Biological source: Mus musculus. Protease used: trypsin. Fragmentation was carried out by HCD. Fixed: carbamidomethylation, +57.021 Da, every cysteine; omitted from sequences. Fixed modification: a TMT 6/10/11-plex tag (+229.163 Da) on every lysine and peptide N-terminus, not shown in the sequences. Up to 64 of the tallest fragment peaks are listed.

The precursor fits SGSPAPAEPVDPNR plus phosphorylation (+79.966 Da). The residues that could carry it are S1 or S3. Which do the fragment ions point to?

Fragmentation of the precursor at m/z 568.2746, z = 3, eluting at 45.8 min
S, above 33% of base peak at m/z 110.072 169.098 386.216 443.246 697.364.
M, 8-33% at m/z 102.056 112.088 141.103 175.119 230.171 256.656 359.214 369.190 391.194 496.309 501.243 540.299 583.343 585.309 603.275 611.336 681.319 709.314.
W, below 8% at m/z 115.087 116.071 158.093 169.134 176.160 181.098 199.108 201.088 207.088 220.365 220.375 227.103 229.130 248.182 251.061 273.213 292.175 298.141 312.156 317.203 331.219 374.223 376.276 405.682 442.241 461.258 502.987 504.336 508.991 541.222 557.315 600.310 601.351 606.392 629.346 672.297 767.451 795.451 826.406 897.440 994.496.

ion(s): b1 at 317.203 and b2 at 374.223 | fits: S3 | does not fit: S1. Position of the modification: S3. Written out: SGS(+79.97)PAPAEPVDPNR.

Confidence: 99%
Peak annotations: 102.056 E immonium; 112.088 R-NH3 immonium; 141.103 int PA-CO; 158.093 y1-NH3; 169.098 int PA; 175.119 y1; 199.108 int EP-CO; 201.088 int AE; 227.103 int EP; 230.171 whole tag; 298.141 int PAE; 312.156 int PVD; 317.203 b1; 369.190 y3-NH3; 374.223 b2; 386.216 y3; 443.246 b3-H3PO4; 501.243 y4; 540.299 b4-H3PO4; 541.222 b3; 600.310 y5; 611.336 b5-H3PO4; 681.319 a5; 697.364 y6; 709.314 b5; 826.406 y7; 897.440 y8; 994.496 y9